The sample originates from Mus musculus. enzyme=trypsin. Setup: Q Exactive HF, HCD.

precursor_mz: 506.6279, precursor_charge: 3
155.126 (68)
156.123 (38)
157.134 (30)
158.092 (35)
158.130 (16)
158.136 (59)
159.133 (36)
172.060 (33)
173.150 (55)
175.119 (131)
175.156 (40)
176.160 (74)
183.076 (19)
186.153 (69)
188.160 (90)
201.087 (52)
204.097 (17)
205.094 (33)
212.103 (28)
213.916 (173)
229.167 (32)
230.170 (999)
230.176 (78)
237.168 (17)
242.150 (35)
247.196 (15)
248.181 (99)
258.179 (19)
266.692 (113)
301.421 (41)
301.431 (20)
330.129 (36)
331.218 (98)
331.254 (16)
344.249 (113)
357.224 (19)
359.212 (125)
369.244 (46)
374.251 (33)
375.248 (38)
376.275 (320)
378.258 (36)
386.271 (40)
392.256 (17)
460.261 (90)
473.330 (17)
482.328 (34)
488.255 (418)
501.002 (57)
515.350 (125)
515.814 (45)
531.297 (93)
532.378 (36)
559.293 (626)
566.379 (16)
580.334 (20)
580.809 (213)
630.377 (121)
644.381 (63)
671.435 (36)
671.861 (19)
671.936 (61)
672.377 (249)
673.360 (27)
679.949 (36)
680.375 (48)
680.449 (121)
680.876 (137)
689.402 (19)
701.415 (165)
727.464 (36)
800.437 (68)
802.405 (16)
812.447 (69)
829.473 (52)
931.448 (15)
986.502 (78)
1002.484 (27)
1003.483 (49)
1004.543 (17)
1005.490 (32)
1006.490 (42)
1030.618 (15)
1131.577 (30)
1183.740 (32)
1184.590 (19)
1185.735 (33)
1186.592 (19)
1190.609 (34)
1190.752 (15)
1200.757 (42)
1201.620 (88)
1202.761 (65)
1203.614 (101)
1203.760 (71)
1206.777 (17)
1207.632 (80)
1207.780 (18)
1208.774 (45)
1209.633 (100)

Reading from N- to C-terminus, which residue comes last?
That is lysine (K).

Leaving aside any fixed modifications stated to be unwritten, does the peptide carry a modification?
Yes, the peptide is modified: a TMT 6/10/11-plex tag on the N-terminus and a TMT 6/10/11-plex tag on K9.

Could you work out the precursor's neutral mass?
Evaluating 3 × (m/z − 1.00728) gives 1516.862 Da.

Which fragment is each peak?
y1 +K[TMT6plex] (376.275), y2 +R (532.378), y2++ (266.692), y7 (1030.618), y7++ (515.814), y8++ +E (580.334), b1 +[TMT6plex]-E (359.212), b2 +E (488.255), b3 +A (559.293), b4 +L (672.377), b5 +Q (800.437), b7 +AD (986.502), y2-NH3 (515.350), y2-NH3++ (258.179), y3-NH3 (630.377), y4-NH3 (701.415), y5-NH3 (829.473), a1 (331.218), a2 (460.261), a3 (531.297), a4 (644.381), cleaved tag (230.170)

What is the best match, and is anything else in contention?
[TMT6plex]-EEALQADRK[TMT6plex]
Probability: 99%

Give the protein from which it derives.
E3 ubiquitin-protein ligase UBR4 (Ubr4, A2AN08), residues 2390 to 2398.

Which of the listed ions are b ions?
b1, b2, b3, b4, b5 and b7.

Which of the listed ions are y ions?
y1, y2, y7 and y8.